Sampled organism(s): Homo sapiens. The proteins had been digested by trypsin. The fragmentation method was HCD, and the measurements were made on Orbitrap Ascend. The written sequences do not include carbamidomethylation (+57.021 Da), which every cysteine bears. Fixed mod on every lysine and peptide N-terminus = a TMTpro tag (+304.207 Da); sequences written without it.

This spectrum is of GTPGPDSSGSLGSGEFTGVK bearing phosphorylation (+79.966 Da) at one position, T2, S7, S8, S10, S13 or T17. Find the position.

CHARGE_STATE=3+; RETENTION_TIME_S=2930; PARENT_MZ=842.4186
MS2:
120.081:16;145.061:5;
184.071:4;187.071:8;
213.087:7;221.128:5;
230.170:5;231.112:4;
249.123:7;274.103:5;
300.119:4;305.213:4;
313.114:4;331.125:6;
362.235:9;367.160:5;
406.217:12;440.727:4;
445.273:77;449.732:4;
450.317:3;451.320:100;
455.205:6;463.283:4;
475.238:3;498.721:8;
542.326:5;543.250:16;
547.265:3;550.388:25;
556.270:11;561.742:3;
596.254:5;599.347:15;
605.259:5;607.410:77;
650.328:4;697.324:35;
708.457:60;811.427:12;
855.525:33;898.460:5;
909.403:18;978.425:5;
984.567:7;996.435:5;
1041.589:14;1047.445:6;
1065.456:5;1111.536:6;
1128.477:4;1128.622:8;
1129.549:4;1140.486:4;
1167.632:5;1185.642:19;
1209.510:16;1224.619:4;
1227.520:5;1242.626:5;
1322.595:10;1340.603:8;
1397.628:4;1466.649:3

site: T2 | peptide: GT[Phospho]PGPDSSGSLGSGEFTGVK. A fit to b2 at 543.250, b4 at 697.324 and b6 at 909.403 is obtained with T2 and not with S7. T2, not S8, is consistent with b2 at 543.250, b4 at 697.324 and b6 at 909.403. The modification must be on T2, not on S10, to fit b2 at 543.250, b4 at 697.324 and b6 at 909.403.

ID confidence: 99%
Interpreted peaks: 451.320 (y1), 550.388 (y2), 607.410 (y3), 708.457 (y4), 855.525 (y5), 984.567 (y6), 1041.589 (y7), 1128.622 (y8), 1185.642 (y9), 362.235 (b1), 543.250 (b2), 697.324 (b4), 909.403 (b6), 996.435 (b7), 1140.486 (b9), 1227.520 (b10), 1340.603 (b11), 1397.628 (b12), 1167.632 (y9-H2O), 445.273 (b2-H3PO4), 542.326 (b3-H3PO4), 599.347 (b4-H3PO4), 811.427 (b6-H3PO4), 898.460 (b7-H3PO4), 978.425 (b7-H2O), 1065.456 (b8-H2O), 1129.549 (b10-H3PO4), 1209.510 (b10-H2O), 1242.626 (b11-H3PO4), 1322.595 (b11-H2O), 1466.649 (b13-H2O), 145.061 (SG internal), 187.071 (GE internal), 213.087 (PD internal), 221.128 (FT-CO internal), 231.112 (FT-H2O internal), 249.123 (FT internal), 274.103 (SGE internal), 300.119 (PDS internal), 331.125 (GSGE internal), 367.160 (PGPD internal), 120.081 (imm F), 305.213 (tag ion)